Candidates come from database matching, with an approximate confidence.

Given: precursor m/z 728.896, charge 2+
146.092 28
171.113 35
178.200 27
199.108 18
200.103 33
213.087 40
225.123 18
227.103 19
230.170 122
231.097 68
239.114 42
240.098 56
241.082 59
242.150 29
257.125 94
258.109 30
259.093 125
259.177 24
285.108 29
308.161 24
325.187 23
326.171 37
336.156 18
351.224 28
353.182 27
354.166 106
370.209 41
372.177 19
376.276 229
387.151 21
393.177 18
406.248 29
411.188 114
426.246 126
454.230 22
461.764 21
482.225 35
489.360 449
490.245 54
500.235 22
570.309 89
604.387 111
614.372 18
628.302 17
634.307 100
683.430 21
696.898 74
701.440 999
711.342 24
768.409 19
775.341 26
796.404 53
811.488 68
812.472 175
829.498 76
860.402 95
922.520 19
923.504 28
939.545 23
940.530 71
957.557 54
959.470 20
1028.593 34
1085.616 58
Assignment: EELGAQQPDLK[+229.1629]
Estimated confidence: confident
Close rivals: none found
PTMs: a TMT 6/10/11-plex tag on K11
Elemental formula: C60[13C]4H106N15[15N]O22
Share of listed intensity explained: 73%
Bond coverage: 9 of 10
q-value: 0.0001
Organism: Mus musculus
Observed mass: 1455.777 Da
Stretches of unproven order: none
Ion assignments: {"int LG": 171.11, "int AQ": 200.10, "int PD": 213.09, "tag ion": 230.17, "a2": 231.10, "b2-H2O": 241.08, "int LGA": 242.15, "int QQ": 257.13, "b2": 259.09, "int PDL": 326.17, "b3-H2O": 354.17, "int LGAQ": 370.21, "b3": 372.18, "y1": 376.28, "y5-H2O++": 406.25, "b4-H2O": 411.19, "int QPDL": 454.23, "b5-H2O": 482.23, "y2": 489.36, "b5": 500.24, "y3": 604.39, "y4-H2O": 683.43, "y4": 701.44, "y5-H2O": 811.49, "y5-NH3": 812.47, "y5": 829.50, "y6-H2O": 939.55, "y6-NH3": 940.53, "y6": 957.56, "y7": 1028.59, "y8": 1085.62}

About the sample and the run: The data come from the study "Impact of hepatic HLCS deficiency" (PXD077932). The specimen is from Mus musculus. Experimental condition: run type: fraction series; material: liver; genotype: Hlcs floxed; time: 24 h fasted; tmt mix: eGFP-injected control and iCre-injected Hlcs liver knockout; fraction: 1. Digestion was done with trypsin. Acquisition details: instrument Orbitrap Fusion Lumos, fragmentation HCD.